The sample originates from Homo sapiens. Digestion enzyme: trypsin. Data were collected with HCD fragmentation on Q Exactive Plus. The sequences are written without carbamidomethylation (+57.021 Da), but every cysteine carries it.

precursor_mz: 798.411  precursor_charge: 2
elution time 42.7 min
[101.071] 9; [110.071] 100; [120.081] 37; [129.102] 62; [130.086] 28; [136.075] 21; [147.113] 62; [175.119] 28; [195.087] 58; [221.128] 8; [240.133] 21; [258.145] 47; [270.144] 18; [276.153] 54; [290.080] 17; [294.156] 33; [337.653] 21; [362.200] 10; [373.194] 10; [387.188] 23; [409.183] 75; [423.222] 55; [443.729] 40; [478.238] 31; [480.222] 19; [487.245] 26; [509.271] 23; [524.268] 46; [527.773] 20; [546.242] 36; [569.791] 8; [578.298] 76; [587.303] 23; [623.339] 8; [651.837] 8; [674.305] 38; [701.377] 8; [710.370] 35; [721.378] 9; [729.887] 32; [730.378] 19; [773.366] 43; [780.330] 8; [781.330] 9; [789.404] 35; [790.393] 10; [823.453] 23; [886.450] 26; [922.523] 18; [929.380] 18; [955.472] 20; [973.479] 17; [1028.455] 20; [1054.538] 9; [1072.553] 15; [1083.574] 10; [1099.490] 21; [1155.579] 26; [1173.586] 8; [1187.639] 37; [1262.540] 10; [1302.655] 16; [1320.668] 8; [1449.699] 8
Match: HGVDHQVISVTFEK - 0.99
Formula: C71H110N20O22 | Theoretical neutral mass: 1594.8104 Da | Intensity explained: 81% | Backbone bonds with an ion: 13 of 13
Matched peaks: 110.071 -> immonium H, 578.298 -> b(11)-H2O^2, 409.183 -> b(4), 147.113 -> y(1), 129.102 -> y(1)-H2O, 195.087 -> b(2), 423.222 -> y(3), 276.153 -> y(2), 258.145 -> y(2)-H2O, 524.268 -> y(4), 773.366 -> b(7), 443.729 -> b(8)^2, 674.305 -> b(6), 120.081 -> immonium F, 1187.639 -> y(10), 546.242 -> b(5), 710.370 -> y(6), 789.404 -> prec-H2O^2, 294.156 -> b(3), 729.887 -> y(13)^2, 478.238 -> b(9)-H2O^2, 130.086 -> y(1)-NH3, 1155.579 -> b(11)-H2O, 487.245 -> b(9)^2, 886.450 -> b(8), 823.453 -> y(7), 387.188 -> b(7)^2, 587.303 -> b(11)^2, 955.472 -> b(9)-H2O, 527.773 -> b(10)-H2O^2, 480.222 -> internal VDHQ, 922.523 -> y(8), 973.479 -> b(9), 1302.655 -> y(11), 1072.553 -> b(10), 101.071 -> immonium Q, 1054.538 -> b(10)-H2O, 651.837 -> y(11)^2, 1449.699 -> b(13), 623.339 -> y(5), 1320.668 -> b(12), 701.377 -> y(12)^2